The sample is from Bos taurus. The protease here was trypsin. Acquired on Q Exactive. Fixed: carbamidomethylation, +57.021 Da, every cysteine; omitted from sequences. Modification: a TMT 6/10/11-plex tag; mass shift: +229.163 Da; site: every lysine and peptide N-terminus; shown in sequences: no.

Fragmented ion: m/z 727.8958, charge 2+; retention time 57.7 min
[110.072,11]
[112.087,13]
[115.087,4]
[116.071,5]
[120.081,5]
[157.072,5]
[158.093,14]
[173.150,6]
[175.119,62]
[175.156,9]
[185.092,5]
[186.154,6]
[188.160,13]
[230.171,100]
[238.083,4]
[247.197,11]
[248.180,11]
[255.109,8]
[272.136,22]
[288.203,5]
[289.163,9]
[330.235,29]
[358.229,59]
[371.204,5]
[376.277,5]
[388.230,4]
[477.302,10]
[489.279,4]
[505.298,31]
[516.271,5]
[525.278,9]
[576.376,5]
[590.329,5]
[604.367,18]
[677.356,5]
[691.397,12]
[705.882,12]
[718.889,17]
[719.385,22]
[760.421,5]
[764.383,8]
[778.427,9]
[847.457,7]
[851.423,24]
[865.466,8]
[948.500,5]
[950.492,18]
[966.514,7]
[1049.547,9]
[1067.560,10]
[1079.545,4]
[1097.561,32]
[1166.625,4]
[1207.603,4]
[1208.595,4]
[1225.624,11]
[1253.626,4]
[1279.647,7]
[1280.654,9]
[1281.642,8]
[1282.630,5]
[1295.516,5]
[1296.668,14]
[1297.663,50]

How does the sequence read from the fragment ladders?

For precursor m/z 727.8958 and charge 2+: neutral mass 1453.777 Da.

y ladder, starting at 19.018 for water plus a proton, read from the C-terminus:
y1 175.119: +156.101 = R
y2 289.163: +114.044 = N
y3 388.230: +99.067 = V
y4 489.279: +101.049 = T
y5 590.329: +101.050 = T
y6 677.356: +87.027 = S
y8 851.423: +174.067 = maybe S + S
y9 950.492: +99.069 = V
y10 1097.561: +147.069 = F
Delta mass, final y ion to intact peptide (MH+): 357.22 = Q with the terminal +229.16

b ions: N-terminus first, starting mass one proton (1.007):
b1 358.229: +357.222 = Q with the terminal +229.16
b2 505.298: +147.069 = F
b3 604.367: +99.069 = V
b4 691.397: +87.030 = S
b5 778.427: +87.030 = S
b6 865.466: +87.039 = S
b7 966.514: +101.048 = T
b8 1067.560: +101.046 = T
b9 1166.625: +99.065 = V
Mass difference, last b ion to MH+ minus H2O: 270.15 = a gap consistent with N + R

With a calculated mass of 1453.773 Da, QFVSSSTTVNR is the matched peptide.

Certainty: very high
Marked peaks:
112.09 imm(R-NH3)
120.08 imm(F)
158.09 y1-NH3
175.12 y1
230.17 cleaved tag
272.14 y2-NH3
289.16 y2
330.24 a1
358.23 b1
371.20 y3-NH3
388.23 y3
477.30 a2
489.28 y4
505.30 b2
576.38 a3
590.33 y5
604.37 b3
677.36 y6
691.40 b4
718.89 parent-H2O²⁺
719.39 parent-NH3²⁺
760.42 b5-H2O
778.43 b5
847.46 b6-H2O
851.42 y8
865.47 b6
948.50 b7-H2O
950.49 y9
966.51 b7
1049.55 b8-H2O
1067.56 b8
1079.55 y10-H2O
1097.56 y10
1166.63 b9